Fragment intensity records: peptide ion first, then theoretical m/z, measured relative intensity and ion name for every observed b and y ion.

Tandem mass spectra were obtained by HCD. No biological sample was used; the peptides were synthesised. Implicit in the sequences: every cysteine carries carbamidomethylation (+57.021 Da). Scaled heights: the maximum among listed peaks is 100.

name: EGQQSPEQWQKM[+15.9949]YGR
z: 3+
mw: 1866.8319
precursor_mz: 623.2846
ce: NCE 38
mz: [175.119, 187.071, 232.140, 335.671, 395.204, 492.740, 530.221, 542.239, 556.769, 621.290, 669.817, 670.334, 713.333, 777.362, 798.393, 984.472, 1112.531, 1241.573, 1338.626]
intensity: [30, 5, 33, 9, 56, 9, 3, 50, 16, 25, 81, 100, 41, 3, 48, 47, 16, 11, 8]
assignment: ["y1", "b2", "y2", "y5++", "y3", "y7++", "b5", "y4", "y8++", "y9++", "y10++", "y5", "y11++", "y12++", "y6", "y7", "y8", "y9", "y10"]

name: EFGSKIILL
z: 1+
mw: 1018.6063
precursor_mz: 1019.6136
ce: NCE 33
mz: [277.118, 334.140, 421.172, 549.267, 662.351, 775.435, 888.519]
intensity: [9, 8, 17, 23, 100, 51, 12]
assignment: ["b2", "b3", "b4", "b5", "b6", "b7", "b8"]

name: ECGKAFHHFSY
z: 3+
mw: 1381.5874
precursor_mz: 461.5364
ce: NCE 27
mz: [182.081, 269.113, 290.081, 416.182, 419.188, 454.706, 484.214, 547.264, 553.241, 557.748, 601.264, 627.280, 690.299, 830.361, 837.368, 908.405]
intensity: [100, 41, 5, 3, 2, 5, 12, 36, 7, 10, 28, 19, 8, 9, 2, 6]
assignment: ["y1", "y2", "b2", "y3", "y6++", "y7++", "b8++", "y9++", "y4", "b9++", "b10++", "y10++", "y5", "b7", "y6", "y7"]

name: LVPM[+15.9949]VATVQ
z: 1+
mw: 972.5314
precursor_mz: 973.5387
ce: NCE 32
mz: [147.076, 213.160, 246.145, 310.213, 347.193, 418.230, 457.248, 517.298, 556.316, 627.353, 728.401, 761.386, 827.470]
intensity: [22, 8, 16, 6, 4, 10, 16, 10, 10, 8, 18, 100, 6]
assignment: ["y1", "b2", "y2", "b3", "y3", "y4", "b4", "y5", "b5", "b6", "b7", "y7", "b8"]

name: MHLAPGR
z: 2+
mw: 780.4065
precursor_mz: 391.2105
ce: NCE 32
mz: [175.119, 232.140, 269.107, 325.690, 329.193, 382.191, 400.230, 513.314, 650.373]
intensity: [13, 2, 68, 34, 23, 12, 57, 100, 14]
assignment: ["y1", "y2", "b2", "y6++", "y3", "b3", "y4", "y5", "y6"]

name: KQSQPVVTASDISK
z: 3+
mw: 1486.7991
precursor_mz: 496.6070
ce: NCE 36
mz: [147.113, 234.145, 236.629, 257.161, 285.156, 344.193, 347.229, 462.256, 472.251, 549.288, 569.304, 620.325, 668.373, 721.373, 767.441, 820.441]
intensity: [8, 27, 5, 5, 6, 3, 18, 8, 100, 26, 10, 23, 25, 45, 4, 35]
assignment: ["y1", "y2", "b4++", "b2", "b5++", "b3", "y3", "y4", "b4", "y5", "b5", "y6", "b6", "y7", "b7", "y8"]

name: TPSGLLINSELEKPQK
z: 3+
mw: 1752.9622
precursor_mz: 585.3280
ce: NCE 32
mz: [147.113, 199.108, 250.663, 275.171, 286.140, 343.161, 371.727, 372.224, 436.248, 456.245, 479.764, 500.319, 536.785, 569.329, 593.327, 629.362, 649.869, 682.413, 706.411, 734.922, 742.446, 778.438, 796.456, 826.965, 871.488, 883.488, 958.520, 1012.531, 1072.563, 1185.647, 1298.731]
intensity: [22, 48, 4, 5, 8, 11, 20, 100, 5, 25, 21, 41, 34, 62, 33, 54, 37, 28, 10, 37, 76, 78, 15, 18, 28, 6, 46, 9, 60, 18, 4]
assignment: ["y1", "b2", "y4++", "y2", "b3", "b4", "y6++", "y3", "y7++", "b5", "y8++", "y4", "y9++", "b6", "y10++", "y5", "y11++", "b7", "y12++", "y13++", "y6", "y14++", "b8", "y15++", "y7", "b9", "y8", "b10", "y9", "y10", "y11"]

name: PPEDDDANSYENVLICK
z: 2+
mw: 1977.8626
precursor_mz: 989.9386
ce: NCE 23
mz: [147.113, 307.143, 420.228, 439.182, 533.312, 554.209, 669.236, 740.273, 854.316, 941.412, 1310.641, 1347.497, 1446.566, 1540.695, 1559.650, 1672.734]
intensity: [7, 100, 42, 9, 38, 23, 41, 10, 10, 53, 20, 9, 20, 9, 20, 21]
assignment: ["y1", "y2", "y3", "b4", "y4", "b5", "b6", "b7", "b8", "y16++", "y11", "b12", "b13", "y13", "b14", "b15"]

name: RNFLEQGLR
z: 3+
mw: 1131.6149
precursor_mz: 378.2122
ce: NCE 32
mz: [175.119, 271.151, 288.203, 345.224, 418.220, 473.283, 531.304, 602.326, 660.346]
intensity: [90, 45, 15, 69, 100, 45, 28, 31, 13]
assignment: ["y1", "b2", "y2", "y3", "b3", "y4", "b4", "y5", "b5"]